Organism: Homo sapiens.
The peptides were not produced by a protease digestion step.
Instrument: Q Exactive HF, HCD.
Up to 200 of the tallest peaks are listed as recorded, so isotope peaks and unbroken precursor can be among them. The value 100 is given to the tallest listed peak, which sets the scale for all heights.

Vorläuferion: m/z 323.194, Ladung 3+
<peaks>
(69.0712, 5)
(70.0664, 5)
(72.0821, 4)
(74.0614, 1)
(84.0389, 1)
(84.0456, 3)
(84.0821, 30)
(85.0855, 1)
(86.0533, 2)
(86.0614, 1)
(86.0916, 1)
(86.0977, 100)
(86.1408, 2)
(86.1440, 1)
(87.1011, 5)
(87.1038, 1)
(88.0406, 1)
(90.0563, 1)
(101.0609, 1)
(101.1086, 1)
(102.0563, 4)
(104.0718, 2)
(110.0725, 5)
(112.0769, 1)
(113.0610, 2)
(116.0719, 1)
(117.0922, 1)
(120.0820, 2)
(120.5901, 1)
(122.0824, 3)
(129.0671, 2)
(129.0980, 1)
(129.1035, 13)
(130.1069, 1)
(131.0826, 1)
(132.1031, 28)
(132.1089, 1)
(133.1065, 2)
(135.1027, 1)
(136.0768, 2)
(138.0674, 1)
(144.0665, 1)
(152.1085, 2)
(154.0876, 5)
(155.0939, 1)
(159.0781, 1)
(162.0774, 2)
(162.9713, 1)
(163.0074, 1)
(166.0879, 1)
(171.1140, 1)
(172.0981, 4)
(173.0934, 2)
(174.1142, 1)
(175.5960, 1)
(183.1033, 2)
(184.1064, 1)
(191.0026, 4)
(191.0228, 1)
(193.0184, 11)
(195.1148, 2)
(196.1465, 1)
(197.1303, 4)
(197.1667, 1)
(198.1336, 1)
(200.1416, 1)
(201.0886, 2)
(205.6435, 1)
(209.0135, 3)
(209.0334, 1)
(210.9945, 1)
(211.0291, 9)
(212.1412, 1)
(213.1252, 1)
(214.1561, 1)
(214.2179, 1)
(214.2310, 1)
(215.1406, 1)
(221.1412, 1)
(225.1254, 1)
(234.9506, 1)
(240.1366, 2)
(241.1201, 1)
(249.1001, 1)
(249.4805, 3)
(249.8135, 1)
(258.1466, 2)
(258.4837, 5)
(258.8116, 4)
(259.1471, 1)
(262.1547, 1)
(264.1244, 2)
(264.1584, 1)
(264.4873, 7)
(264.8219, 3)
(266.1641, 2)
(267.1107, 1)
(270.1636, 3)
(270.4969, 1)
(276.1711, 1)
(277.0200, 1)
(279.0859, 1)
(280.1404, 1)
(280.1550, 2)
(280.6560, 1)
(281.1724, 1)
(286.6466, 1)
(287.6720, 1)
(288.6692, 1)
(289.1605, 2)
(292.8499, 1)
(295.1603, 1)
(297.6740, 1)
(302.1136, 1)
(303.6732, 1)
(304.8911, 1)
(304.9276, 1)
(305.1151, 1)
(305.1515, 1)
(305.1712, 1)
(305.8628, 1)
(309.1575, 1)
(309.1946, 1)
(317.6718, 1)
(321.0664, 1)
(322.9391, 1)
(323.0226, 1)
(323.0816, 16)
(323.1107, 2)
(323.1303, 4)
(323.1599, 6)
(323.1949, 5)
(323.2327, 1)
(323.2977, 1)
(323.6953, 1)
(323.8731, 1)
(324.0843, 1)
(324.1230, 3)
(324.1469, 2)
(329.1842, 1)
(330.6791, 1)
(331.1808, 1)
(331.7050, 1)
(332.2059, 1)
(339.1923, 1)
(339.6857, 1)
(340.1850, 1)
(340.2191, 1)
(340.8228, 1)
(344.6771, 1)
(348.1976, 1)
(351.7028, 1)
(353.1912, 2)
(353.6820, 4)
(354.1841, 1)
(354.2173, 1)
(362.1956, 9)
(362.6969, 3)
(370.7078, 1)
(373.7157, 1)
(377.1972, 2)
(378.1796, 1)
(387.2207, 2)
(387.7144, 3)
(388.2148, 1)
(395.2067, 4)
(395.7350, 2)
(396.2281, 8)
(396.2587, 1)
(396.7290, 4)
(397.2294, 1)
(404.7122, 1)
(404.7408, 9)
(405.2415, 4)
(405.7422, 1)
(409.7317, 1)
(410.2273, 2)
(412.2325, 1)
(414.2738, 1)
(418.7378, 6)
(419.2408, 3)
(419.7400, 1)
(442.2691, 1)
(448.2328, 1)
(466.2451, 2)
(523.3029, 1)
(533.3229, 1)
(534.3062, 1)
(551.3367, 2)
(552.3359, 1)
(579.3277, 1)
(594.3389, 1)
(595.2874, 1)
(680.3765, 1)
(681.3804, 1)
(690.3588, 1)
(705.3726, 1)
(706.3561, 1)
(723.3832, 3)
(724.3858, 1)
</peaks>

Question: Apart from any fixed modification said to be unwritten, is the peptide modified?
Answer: No, none to report.

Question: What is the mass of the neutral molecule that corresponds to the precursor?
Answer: A neutral mass of 966.560 Da follows from (m/z − 1.00728) × 3.

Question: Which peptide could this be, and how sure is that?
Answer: KEHKAEIL (highly likely, 95%)

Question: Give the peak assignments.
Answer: 84.05: E-H2O immonium, 84.08: K-NH3 immonium, 85.09: K-NH3 immonium M+1, 86.10: L/I immonium, 87.10: L/I immonium M+1, 101.11: a1, 102.06: E immonium, 110.07: H immonium, 132.10: y1, 133.11: y1 M+1, 173.09: AE-CO internal, 200.14: KA internal, 201.09: AE internal, 240.14: b2-H2O, 241.12: b2-NH3, 249.10: EH-H2O internal, 258.15: b2, 262.15: b4 2+, 266.16: HK internal, 267.11: EH internal, 288.67: b5-H2O 2+, 289.16: b5-NH3 2+, 297.67: b5 2+, 323.19: precursor 3+, 329.18: KAE internal, 353.19: b6-H2O 2+, 353.68: b6-NH3 2+, 354.18: b6-NH3 2+ M+1, 362.20: b6 2+, 362.70: b6 2+ M+1, 377.20: b3-H2O, 378.18: b3-NH3, 395.21: b3, 409.73: b7-H2O 2+, 410.23: b7-NH3 2+, 418.74: b7 2+, 419.24: b7 2+ M+1, 419.74: b7 2+ M+2, 442.27: KAEI internal, 466.25: EHKA internal, 523.30: b4, 594.34: b5, 705.37: b6-H2O, 706.36: b6-NH3, 723.38: b6, 724.39: b6 M+1

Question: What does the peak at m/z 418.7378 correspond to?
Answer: What appears at m/z 418.7378 is b7 2+, namely the first 7 residues (KEHKAEI), charge 2+.

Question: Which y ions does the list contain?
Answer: y1.